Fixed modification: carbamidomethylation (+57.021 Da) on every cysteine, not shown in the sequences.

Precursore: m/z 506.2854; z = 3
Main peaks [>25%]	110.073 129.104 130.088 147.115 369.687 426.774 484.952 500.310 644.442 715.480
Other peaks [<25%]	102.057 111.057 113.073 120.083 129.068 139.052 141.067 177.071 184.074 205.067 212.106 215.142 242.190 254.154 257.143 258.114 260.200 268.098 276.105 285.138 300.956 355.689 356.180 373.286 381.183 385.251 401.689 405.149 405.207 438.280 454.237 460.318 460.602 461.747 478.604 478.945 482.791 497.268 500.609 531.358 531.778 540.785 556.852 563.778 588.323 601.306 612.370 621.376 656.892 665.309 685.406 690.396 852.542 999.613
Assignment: M[+15.9949]GAEIFHALASILK - firm, 99%
Monoisotopic mass: 1515.8119 Da | Cleavages seen: 13 of 13 | Protein: Enolase (eno, A0A1D2K5L8) | Residues: 181-194 | Taxon: Brochothrix thermosphacta | Precursor neutral mass: 1515.834 Da
Matched peaks: 102.057 E immonium, 110.073 H immonium, 120.083 F immonium, 129.068 GA internal, 129.104 y1-H2O, 130.088 y1-NH3, 141.067 b2-CH4SO, 147.115 y1, 177.071 a2, 205.067 b2, 212.106 b3-CH4SO, 242.190 y2-H2O, 257.143 FH-CO internal, 258.114 GAE internal, 260.200 y2, 276.105 b3, 285.138 FH internal, 373.286 y3, 385.251 LASI internal, 401.689 b7++, 405.149 b4, 426.774 y8++, 454.237 b5-CH4SO, 460.318 y4, 484.952 prec-CH4SO+++, 500.310 y9++, 500.609 prec-NH3+++, 531.358 y5, 556.852 y10++, 563.778 b11-H2O++, 601.306 b6-CH4SO, 612.370 y11-H2O++, 621.376 y11++, 644.442 y6, 656.892 y12++, 665.309 b6, 685.406 y13++, 715.480 y7, 852.542 y8, 999.613 y9

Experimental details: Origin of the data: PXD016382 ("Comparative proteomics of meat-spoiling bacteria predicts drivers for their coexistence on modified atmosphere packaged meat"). Sample conditions: material: bacterial cells; medium: meat simulation medium; time: exponential growth phase. The protease here was trypsin. Spectra were recorded on Q Exactive HF-X using HCD fragmentation.